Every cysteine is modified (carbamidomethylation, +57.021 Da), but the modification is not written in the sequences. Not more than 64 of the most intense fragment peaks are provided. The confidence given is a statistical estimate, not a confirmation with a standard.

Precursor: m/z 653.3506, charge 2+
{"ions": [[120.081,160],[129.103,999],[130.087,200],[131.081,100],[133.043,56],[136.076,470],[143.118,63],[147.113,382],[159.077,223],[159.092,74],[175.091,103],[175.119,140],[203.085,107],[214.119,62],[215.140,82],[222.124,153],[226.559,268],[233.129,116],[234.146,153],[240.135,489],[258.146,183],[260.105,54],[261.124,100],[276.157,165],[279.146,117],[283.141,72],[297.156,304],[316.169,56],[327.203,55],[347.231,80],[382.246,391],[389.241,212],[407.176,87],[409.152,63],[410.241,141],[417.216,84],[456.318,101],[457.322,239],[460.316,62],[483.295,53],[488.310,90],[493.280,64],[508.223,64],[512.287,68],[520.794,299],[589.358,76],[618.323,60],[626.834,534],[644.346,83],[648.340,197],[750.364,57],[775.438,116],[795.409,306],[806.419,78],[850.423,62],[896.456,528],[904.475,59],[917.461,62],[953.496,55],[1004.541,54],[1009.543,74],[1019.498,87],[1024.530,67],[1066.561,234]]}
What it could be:
1) (-17.03)-QKGLTFCVLEK, 0.90
Elemental formula: C59H96N14O17S
Monoisotopic mass: 1304.6799 Da
Error: +5.2 ppm
Bonds covered: 9 of 10
From protein: Triosephosphate isomerase (tpiA, H9UA75)
Location: 124-134
Species: Fervidobacterium pennivorans
Ion assignments:
ion	m/z
imm. F	120.081
y1-H2O	129.103
y1-NH3	130.087
imm. C(cam)	133.043
y1	147.113
b2-H2O	222.124
b2	240.135
y2-H2O	258.146
y2	276.157
b3-H2O	279.146
b3	297.156
a4	382.246
y3	389.241
FCV internal	407.176
TFC internal	409.152
b4	410.241
y4	488.310
b5-H2O	493.280
TFCV internal	508.223
prec-H2O^2+	644.346
y5	648.340
y6	795.409
y7	896.456
b8	917.461
y8	1009.543
y9	1066.561
Probable second peptide in the scan: TGEDEWELLSK (2+, m/z 653.81): b2 159.077, y2 234.146, y3 347.231, y4 460.316, y5 589.358, y6 775.438, y7 904.475

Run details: Sample: Fervidobacterium pennivorans DSM 9078. Conditions of this sample: strain: DSM 9078; genome: CP003260. Digestion protease: trypsin. Instrument | Orbitrap Exploris 480.